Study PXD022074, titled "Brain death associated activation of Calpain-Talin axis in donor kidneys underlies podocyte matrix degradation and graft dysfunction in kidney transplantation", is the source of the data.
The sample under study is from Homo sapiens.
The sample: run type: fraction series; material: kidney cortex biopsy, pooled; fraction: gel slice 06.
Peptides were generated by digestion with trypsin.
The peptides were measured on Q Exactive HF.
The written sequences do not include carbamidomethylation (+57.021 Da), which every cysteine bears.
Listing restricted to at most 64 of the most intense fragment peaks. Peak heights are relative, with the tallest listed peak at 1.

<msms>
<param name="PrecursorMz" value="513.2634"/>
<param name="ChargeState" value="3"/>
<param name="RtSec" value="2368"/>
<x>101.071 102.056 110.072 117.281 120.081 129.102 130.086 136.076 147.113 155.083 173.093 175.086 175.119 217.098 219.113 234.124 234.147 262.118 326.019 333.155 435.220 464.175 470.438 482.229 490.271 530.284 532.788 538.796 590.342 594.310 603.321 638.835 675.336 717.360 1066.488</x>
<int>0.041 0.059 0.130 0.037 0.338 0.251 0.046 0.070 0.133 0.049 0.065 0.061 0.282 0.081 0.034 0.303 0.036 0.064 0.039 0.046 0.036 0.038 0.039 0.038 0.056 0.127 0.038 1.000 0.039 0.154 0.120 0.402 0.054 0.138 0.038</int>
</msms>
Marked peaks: 175.119 -> y1 +R | 490.271 -> y8++ | 538.796 -> y9++ +P | 603.321 -> y10++ +E | 638.835 -> y11++ +A | 262.118 -> b2 +NF | 333.155 -> b3 +A | 590.342 -> y4-NH3 | 530.284 -> y9-NH3++ | 594.310 -> y10-H2O++ | 234.124 -> a2 | 155.083 -> PG internal | 219.113 -> FA internal | 102.056 -> imm. E | 120.081 -> imm. F | 136.076 -> imm. Y
Peptide matches: {"NFAEPGSEVYLRR": 0.90}
Formula: C68H104N20O21; Matched intensity: 70%; Organism: Homo sapiens; Neutral mass: 1536.768 Da; Order taken from the database: N1-F2, G6-R12